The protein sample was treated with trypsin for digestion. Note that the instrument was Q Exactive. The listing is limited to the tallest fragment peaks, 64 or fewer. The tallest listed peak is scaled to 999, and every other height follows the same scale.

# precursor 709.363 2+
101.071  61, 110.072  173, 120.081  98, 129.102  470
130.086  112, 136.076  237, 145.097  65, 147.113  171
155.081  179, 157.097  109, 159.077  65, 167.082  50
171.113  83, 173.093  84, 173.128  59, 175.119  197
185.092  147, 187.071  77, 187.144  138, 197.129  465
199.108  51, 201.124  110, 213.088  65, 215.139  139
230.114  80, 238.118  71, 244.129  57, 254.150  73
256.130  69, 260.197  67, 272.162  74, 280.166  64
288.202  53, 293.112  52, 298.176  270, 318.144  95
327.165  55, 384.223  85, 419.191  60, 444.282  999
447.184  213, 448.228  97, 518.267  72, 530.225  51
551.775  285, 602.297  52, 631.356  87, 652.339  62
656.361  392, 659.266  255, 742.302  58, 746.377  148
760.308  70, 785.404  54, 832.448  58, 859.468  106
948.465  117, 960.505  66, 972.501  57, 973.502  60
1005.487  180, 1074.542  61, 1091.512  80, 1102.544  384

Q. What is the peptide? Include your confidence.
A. ITTPGYEPDPSIK
Conf.: firm

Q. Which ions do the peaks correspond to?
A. 444.282: y4, 129.102: y1-H2O, 197.129: b2-H2O, 656.361: y6, 1102.544: y10, 551.775: y10(2+), 298.176: b3-H2O, 659.266: internal PGYEPD, 136.076: imm Y, 447.184: internal PGYE, 1005.487: y9, 155.081: internal PG, 147.113: y1, 185.092: internal PS, 215.139: b2, 187.144: a2, 948.465: y8, 130.086: y1-NH3, 201.124: internal SI, 157.097: internal PS-CO, 318.144: internal PGY, 171.113: internal TP-CO, 238.118: internal TPG-H2O, 256.130: internal TPG, 260.197: y2, 213.088: internal PD, 419.191: internal TPGY, 173.128: internal SI-CO, 785.404: y7, 602.297: y11(2+), 293.112: internal YE, 199.108: internal TP, 167.082: internal PS-H2O

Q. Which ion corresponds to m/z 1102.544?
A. The identity of the m/z 1102.544 peak is y10: the last 10 residues (PGYEPDPSIK), charge 1+.